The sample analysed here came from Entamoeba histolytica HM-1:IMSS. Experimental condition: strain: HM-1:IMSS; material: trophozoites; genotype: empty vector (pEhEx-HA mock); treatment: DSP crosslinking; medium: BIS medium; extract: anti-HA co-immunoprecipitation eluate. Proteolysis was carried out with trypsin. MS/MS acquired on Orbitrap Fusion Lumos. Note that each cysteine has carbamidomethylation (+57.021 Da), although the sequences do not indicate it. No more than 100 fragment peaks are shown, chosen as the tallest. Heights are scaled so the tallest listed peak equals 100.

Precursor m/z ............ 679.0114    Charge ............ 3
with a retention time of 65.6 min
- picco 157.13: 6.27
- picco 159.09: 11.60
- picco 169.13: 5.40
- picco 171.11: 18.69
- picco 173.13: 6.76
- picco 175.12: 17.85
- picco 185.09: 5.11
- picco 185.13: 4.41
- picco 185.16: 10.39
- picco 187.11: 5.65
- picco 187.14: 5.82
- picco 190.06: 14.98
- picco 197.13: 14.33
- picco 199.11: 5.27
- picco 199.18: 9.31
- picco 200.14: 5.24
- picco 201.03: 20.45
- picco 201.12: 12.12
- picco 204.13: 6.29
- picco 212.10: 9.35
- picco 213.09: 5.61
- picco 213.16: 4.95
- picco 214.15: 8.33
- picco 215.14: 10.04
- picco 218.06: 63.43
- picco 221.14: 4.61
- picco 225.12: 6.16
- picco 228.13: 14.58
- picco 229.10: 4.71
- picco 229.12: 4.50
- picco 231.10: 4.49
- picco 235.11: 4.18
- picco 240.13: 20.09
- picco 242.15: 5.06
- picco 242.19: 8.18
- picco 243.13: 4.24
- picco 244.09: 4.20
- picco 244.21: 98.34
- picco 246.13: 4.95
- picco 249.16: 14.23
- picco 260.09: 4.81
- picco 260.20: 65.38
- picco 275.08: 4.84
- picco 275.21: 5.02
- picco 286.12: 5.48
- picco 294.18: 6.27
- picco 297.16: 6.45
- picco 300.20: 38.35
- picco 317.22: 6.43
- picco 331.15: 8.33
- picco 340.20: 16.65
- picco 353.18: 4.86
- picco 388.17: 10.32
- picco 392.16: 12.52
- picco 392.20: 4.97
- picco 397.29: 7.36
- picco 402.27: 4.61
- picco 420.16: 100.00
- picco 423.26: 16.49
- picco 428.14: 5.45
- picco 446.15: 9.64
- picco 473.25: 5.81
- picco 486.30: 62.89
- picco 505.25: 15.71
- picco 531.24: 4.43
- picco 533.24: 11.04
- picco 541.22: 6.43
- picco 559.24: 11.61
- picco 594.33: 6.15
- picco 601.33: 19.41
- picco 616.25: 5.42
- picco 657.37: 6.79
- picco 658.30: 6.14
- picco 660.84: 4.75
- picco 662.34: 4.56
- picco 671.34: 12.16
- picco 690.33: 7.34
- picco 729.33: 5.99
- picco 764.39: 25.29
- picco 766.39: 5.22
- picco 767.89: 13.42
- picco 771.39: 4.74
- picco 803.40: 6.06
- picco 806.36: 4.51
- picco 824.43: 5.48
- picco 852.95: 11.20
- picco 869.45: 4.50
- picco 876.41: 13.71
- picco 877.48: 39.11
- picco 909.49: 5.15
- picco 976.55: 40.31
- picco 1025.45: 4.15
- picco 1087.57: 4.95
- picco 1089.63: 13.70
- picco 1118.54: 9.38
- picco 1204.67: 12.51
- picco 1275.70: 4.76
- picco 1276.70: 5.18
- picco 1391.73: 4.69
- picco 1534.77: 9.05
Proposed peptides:
#1 GCLGIGSDADIVLYDPNKK (high, 99%)
Modifications: only the fixed ones
Calculated monoisotopic mass: 2034.0092 Da
Error: +1.6 ppm
Explained intensity: 32%
Assigned peaks: 190.06 a2, 218.06 b2, 228.13 int. GIG, 260.09 int. GSD, 275.21 y2, 331.15 b3, 340.20 int. PNK, 388.17 b4, 486.30 y4, 601.33 y5, 764.39 y6, 767.89 y14^2, 824.43 y15^2, 852.95 y16^2, 877.48 y7, 909.49 y17^2, 976.55 y8, 1089.63 y9, 1204.67 y10, 1275.70 y11, 1276.70 y11 isotope, 1534.77 y14